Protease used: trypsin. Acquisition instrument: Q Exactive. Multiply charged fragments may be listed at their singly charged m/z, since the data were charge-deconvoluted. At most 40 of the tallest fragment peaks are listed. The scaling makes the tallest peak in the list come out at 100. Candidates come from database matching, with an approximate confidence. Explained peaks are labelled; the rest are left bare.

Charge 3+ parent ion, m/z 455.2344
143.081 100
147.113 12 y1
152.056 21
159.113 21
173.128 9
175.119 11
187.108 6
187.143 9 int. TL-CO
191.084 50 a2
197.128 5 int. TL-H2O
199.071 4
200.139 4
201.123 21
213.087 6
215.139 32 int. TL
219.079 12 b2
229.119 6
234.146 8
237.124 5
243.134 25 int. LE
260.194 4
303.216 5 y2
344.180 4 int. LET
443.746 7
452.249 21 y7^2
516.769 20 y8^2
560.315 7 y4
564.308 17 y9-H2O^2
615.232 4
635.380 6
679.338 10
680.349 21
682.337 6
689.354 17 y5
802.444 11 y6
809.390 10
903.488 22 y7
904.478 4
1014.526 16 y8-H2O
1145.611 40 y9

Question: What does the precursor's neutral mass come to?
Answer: Taking the proton mass 1.00728 off the m/z and then multiplying by 3 gives 1362.681 Da.

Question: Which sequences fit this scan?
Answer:
* SMLETLEEQRK [99%]

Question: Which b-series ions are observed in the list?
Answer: b2.